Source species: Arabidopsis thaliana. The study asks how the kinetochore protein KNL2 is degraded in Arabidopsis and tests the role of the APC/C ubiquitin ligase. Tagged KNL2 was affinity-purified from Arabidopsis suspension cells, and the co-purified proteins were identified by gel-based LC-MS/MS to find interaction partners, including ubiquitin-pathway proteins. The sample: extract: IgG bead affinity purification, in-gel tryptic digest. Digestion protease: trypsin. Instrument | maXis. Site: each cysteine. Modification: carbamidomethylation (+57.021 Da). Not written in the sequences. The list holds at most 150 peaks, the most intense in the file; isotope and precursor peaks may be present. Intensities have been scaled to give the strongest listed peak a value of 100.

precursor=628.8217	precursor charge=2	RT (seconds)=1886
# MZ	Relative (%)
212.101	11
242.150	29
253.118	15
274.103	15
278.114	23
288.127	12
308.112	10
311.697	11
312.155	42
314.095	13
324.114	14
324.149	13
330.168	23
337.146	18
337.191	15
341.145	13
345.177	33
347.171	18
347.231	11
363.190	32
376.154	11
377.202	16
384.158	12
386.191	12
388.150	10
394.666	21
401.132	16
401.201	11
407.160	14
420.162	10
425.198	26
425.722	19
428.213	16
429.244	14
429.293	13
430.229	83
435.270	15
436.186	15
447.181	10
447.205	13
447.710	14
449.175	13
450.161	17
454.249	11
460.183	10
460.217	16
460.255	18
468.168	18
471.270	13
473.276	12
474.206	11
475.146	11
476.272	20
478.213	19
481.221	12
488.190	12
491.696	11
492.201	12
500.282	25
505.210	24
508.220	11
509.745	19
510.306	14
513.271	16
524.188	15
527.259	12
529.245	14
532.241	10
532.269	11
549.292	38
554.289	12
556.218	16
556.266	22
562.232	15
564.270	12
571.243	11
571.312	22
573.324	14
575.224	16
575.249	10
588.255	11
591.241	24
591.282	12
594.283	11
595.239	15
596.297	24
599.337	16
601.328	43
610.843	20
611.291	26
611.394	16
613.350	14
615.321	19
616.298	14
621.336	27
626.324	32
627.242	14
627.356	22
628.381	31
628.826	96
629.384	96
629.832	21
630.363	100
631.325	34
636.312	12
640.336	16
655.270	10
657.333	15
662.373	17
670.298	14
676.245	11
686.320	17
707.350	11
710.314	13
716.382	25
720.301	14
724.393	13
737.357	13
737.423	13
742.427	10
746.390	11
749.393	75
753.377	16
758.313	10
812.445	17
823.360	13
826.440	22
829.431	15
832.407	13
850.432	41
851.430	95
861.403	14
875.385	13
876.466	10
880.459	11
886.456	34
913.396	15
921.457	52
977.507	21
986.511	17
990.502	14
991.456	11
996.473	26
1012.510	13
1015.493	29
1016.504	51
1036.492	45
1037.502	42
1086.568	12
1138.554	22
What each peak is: 435.270 [y3 +FLR], 621.336 [y5 +AD], 749.393 [y6 +Q], 886.456 [y7 +H], 1015.493 [y8 +E], 242.150 [b2 +IQ], 636.312 [b5 +EHQ], 707.350 [b6 +A], 345.177 [b6-H2O²⁺], 628.826 [prec²⁺]
Best match: IQEHQADFLR 60%; something else 40%